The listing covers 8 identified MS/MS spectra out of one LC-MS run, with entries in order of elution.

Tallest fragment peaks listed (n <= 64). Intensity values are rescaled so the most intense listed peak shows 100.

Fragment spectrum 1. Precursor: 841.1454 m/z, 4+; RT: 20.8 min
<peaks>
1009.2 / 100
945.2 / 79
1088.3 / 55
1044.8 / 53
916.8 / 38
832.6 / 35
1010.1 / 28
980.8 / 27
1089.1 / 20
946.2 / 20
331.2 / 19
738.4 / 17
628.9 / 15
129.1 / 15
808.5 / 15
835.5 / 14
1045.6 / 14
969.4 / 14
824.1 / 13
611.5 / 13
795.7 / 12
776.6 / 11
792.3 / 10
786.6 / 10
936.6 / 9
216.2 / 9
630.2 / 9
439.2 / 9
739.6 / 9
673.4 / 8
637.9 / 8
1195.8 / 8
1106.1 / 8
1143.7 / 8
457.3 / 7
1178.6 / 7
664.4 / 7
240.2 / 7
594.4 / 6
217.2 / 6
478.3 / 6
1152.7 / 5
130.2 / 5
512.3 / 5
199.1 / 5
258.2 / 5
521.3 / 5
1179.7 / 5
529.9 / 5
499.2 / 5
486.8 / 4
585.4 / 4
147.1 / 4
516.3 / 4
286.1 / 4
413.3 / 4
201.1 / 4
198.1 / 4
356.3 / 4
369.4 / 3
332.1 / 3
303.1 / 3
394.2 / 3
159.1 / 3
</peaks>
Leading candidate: EQKAPCVSESQSAGAGPANAATQGKEGPYSEPSK, fairly confident
Fragment ions: 129.1 [y1-H2O]; 147.1 [y1]; 216.2 [y2-H2O]; 240.2 [b2-H2O]; 258.2 [b2]; 331.2 [y3]; 439.2 [b4-H2O]; 457.3 [b4]; 486.8 [b9++]; 594.4 [b11++]; 611.5 [y18+++]; 637.9 [b12++]; 673.4 [b13++ or y21+++]; 738.4 [b7-H2O]; 832.6 [y16++]; 916.8 [y18++]; 945.2 [y19++]; 980.8 [y20++]; 1009.2 [y21++]; 1044.8 [y22++]; 1088.3 [y23++]; 1178.6 [y11]; 1179.7 [y11 isotope]; 1195.8 [y25++]

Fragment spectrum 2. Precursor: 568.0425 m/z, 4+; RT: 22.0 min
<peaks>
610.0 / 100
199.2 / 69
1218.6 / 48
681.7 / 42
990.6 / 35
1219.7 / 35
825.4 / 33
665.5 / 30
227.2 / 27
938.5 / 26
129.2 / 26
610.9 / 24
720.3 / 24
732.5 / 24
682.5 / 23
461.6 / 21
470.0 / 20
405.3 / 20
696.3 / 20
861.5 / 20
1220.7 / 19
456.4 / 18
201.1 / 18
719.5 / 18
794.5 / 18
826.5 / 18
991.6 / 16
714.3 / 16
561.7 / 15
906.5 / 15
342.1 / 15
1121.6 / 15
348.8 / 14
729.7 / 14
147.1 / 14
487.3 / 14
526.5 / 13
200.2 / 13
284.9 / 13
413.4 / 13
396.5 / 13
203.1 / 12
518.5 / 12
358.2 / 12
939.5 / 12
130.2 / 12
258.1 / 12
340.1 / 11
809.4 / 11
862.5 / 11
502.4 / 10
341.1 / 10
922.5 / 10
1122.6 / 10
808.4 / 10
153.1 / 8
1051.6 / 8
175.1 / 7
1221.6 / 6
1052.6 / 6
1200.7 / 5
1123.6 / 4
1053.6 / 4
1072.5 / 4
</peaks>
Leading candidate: ILARDPQQEPMEETENLKK, confident
Fragment ions: 129.2 [y1-H2O]; 147.1 [y1]; 199.2 [a2]; 227.2 [b2]; 502.4 [y4]; 526.5 [b9++]; 610.0 [y10++]; 665.5 [y11-H2O++]; 681.7 [y17+++]; 719.5 [y18+++]; 732.5 [y6]; 794.5 [b7]; 861.5 [y7]; 862.5 [y7 isotope]; 922.5 [b8]; 990.6 [y8]; 991.6 [y8 isotope]; 1051.6 [b9]; 1052.6 [b9 isotope]; 1121.6 [y9]; 1122.6 [y9 isotope]; 1200.7 [y10-H2O]; 1218.6 [y10]; 1219.7 [y10 isotope]

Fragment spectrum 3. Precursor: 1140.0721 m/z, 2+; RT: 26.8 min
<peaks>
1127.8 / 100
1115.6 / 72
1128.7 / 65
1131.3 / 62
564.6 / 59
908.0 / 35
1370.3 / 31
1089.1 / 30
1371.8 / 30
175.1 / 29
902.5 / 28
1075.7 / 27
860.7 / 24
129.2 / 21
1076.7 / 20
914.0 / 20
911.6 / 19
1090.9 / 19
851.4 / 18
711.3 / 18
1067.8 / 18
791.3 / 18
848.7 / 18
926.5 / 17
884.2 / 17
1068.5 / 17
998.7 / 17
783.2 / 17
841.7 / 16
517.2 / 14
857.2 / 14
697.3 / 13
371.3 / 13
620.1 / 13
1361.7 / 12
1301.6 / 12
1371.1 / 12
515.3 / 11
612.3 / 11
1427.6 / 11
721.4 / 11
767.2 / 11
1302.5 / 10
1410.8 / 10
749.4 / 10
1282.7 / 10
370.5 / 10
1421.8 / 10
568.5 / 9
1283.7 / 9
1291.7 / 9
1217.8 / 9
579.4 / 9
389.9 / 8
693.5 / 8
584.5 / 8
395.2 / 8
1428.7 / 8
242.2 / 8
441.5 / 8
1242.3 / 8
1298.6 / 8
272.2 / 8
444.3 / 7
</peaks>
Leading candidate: KLQEIKEQEYQAQVEEMR, confident
Fragment ions: 175.1 [y1]; 242.2 [b2]; 564.6 [y4]; 584.5 [a5]; 612.3 [b5]; 791.3 [y6]; 851.4 [b7-H2O]; 1131.3 [parent-H2O++]; 1282.7 [y10]; 1283.7 [y10 isotope]; 1410.8 [y11]

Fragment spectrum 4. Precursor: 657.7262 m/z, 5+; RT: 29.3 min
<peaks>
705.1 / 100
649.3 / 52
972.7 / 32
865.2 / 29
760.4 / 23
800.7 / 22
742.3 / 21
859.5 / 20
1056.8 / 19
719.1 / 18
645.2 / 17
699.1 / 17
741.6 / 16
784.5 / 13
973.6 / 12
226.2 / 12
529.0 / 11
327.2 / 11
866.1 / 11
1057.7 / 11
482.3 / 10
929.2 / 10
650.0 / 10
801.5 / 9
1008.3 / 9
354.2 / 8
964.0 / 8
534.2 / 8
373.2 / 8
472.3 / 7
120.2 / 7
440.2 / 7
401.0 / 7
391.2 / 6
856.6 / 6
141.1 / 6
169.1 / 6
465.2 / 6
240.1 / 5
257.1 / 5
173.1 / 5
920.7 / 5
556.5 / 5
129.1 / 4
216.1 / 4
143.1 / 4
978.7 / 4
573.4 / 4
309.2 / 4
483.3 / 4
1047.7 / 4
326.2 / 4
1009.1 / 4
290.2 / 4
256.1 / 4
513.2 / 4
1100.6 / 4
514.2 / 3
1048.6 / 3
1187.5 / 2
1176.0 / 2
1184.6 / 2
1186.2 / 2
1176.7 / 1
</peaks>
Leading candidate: AAFTVTTPQQQPASQEYGAHLEEERSRPR, fairly confident
Fragment ions: 120.2 [imm. F]; 143.1 [b2]; 290.2 [b3]; 373.2 [b4-H2O]; 391.2 [b4]; 401.0 [y6++]; 465.2 [y7++]; 472.3 [b5-H2O]; 573.4 [b6-H2O]; 705.1 [y18+++]; 719.1 [y12++]; 800.7 [y13++ or y6]; 865.2 [y14++ or y22+++]; 929.2 [y15++]; 972.7 [y16++]; 1008.3 [y17++]; 1056.8 [y18++]

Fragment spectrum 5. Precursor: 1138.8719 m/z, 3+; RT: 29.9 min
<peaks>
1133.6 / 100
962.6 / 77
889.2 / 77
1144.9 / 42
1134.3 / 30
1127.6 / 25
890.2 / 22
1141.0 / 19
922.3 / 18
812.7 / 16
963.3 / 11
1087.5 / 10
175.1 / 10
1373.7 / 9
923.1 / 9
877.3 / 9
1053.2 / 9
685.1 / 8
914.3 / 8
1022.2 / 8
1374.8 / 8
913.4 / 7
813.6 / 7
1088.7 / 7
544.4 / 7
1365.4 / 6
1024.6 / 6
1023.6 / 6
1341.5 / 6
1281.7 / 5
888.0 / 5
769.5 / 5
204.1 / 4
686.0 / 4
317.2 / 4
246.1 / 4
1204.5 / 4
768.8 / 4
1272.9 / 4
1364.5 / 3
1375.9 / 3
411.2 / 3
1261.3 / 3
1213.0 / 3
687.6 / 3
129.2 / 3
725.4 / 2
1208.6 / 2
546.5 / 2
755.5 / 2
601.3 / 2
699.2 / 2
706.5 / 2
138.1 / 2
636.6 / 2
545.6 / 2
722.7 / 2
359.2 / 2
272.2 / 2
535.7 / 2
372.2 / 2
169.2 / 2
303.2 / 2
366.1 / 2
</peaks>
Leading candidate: MNAVDSVHSADSRYEESPAPALPQTSGASQRR, fairly confident
Fragment ions: 175.1 [y1]; 246.1 [b2]; 317.2 [b3]; 544.4 [y10++]; 546.5 [y4]; 636.6 [y12++]; 685.1 [y13++]; 699.2 [b7-H2O]; 812.7 [y16++]; 877.3 [y17++]; 913.4 [a9]; 962.6 [y27+++]; 1087.5 [y10]; 1127.6 [b11]; 1144.9 [y21++]; 1213.0 [b23++]

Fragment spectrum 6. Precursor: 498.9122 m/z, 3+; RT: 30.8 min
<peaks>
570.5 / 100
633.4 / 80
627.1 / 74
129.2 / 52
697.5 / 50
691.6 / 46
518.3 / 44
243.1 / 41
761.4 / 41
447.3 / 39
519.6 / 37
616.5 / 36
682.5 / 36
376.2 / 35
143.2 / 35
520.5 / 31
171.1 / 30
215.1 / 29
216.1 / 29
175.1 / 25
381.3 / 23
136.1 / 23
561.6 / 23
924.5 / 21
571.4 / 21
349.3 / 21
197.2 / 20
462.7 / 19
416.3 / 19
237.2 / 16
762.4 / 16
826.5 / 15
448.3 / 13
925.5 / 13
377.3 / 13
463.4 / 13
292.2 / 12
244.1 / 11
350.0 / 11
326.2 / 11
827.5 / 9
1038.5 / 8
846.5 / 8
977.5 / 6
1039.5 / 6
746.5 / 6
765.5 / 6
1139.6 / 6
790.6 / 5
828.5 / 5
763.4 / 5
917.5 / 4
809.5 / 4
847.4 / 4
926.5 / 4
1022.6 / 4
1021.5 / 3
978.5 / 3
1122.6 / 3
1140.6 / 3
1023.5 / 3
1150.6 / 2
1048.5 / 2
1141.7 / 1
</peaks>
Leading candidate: [Acetyl]-AELTNYKDAASNR, confident
Fragment ions: 136.1 [imm. Y]; 175.1 [y1]; 215.1 [a2]; 243.1 [b2]; 376.2 [y3]; 377.3 [y3 isotope]; 381.3 [y7++]; 447.3 [y4]; 448.3 [y4 isotope]; 462.7 [y8++]; 518.3 [y5]; 519.6 [y9++]; 561.6 [y10-H2O++]; 570.5 [y10++]; 627.1 [y11++]; 633.4 [y6]; 691.6 [y12++]; 761.4 [y7]; 762.4 [y7 isotope]; 924.5 [y8]; 925.5 [y8 isotope]; 977.5 [b8]; 978.5 [b8 isotope]; 1021.5 [y9-NH3]; 1038.5 [y9]; 1039.5 [y9 isotope]; 1048.5 [b9]; 1122.6 [y10-NH3]; 1139.6 [y10]; 1140.6 [y10 isotope]

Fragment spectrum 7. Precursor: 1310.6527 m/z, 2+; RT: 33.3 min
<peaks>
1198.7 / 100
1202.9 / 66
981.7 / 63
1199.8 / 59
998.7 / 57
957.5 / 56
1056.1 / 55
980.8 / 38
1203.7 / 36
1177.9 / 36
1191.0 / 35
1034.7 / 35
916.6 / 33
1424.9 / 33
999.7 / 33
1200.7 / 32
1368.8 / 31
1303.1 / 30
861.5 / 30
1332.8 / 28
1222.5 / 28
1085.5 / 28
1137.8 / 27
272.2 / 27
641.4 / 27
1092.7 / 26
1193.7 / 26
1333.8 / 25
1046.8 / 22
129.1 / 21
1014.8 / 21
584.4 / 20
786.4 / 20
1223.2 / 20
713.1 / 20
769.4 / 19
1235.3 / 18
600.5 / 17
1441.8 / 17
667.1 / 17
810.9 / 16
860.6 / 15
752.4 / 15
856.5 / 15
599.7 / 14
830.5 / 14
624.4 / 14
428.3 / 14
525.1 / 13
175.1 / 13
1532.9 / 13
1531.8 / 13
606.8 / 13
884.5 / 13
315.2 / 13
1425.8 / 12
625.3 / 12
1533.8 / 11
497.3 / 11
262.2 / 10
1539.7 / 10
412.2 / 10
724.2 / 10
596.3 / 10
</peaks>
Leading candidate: SGGLLNVQPSQPEVEAETAEGKHSR, fairly confident
Fragment ions: 175.1 [y1]; 262.2 [y2]; 315.2 [b4]; 428.3 [b5]; 525.1 [b6-NH3]; 584.4 [y5]; 624.4 [b7-NH3]; 641.4 [b7]; 752.4 [b8-NH3]; 769.4 [b8]; 1085.5 [y10]; 1539.7 [y14]

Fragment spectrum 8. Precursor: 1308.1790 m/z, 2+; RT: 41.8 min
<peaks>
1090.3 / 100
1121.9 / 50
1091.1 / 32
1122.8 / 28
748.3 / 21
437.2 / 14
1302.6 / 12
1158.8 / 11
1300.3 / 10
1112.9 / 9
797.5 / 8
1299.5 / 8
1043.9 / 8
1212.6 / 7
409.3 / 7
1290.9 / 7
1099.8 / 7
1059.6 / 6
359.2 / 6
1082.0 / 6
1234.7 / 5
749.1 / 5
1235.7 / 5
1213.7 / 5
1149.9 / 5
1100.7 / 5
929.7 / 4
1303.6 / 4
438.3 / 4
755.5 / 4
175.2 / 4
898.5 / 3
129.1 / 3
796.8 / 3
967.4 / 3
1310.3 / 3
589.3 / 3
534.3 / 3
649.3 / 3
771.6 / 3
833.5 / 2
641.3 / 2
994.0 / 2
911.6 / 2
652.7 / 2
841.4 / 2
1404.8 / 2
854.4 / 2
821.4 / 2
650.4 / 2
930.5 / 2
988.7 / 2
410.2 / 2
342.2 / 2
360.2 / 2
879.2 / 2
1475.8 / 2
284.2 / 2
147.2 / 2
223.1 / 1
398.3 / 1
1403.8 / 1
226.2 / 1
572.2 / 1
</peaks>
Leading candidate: SVLHPPGSSSQAAAISVQTPQNVPSR, fairly confident
Fragment ions: 175.2 [y1]; 342.2 [y3-NH3]; 359.2 [y3]; 360.2 [y3 isotope]; 409.3 [a4]; 437.2 [b4]; 438.3 [b4 isotope]; 534.3 [b5]; 572.2 [y5]; 797.5 [y7]; 898.5 [y8]; 1059.6 [b11-H2O]; 1090.3 [y22++]; 1158.8 [y23++]; 1212.6 [y11]; 1213.7 [y11 isotope]

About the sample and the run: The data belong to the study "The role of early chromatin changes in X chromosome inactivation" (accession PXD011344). Material from Mus musculus was analysed. Sample conditions: strain: TX1072 female embryonic stem cell line or derived clone; material: embryonic stem cell nuclear extract; extract: anti-FLAG immunoprecipitation, on-bead digest. Digested with trypsin. Tandem mass spectra were obtained on Orbitrap Fusion by means of HCD fragmentation. Fragments were measured at unit resolution, so match them within 0.5 m/z.